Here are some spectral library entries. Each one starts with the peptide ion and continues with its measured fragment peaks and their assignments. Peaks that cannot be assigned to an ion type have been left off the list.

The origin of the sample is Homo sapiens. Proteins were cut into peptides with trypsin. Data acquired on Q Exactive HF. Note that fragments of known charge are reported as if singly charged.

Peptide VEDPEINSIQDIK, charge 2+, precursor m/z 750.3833
147.113 351 y1
185.091 199 DP-CO internal
199.107 278 PE-CO internal
201.123 937 a2
213.086 214 DP internal
227.065 112 ED-H2O internal
227.103 719 PE internal
228.133 178 IN internal
229.118 544 b2
244.093 119 QD internal
245.077 170 ED internal
260.196 458 y2
315.165 122 INS internal
324.119 118 EDP-H2O internal
340.186 214 PEI internal
342.129 460 EDP internal
344.144 334 b3
357.176 170 EIN internal
375.222 297 y3
444.207 91 EINS internal
485.269 113 y4-H2O
486.253 171 y4-NH3
503.280 337 y4
578.810 208 y10++
616.361 225 y5
703.392 243 y6
800.413 127 y7-NH3
817.439 999 y7
930.527 615 y8
1059.554 350 y9
1156.613 962 y10
1271.625 145 y11
Confidence: 99%

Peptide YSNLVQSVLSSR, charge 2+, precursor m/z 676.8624
175.119 380 y1
223.108 123 a2
315.166 205 SNL internal
347.137 105 b3-H2O
349.184 124 y3
365.144 283 b3
450.235 153 a4
462.268 132 y4
478.226 142 b4
648.372 403 y6
776.424 999 y7
875.496 818 y8
988.573 113 y9
Confidence: 99%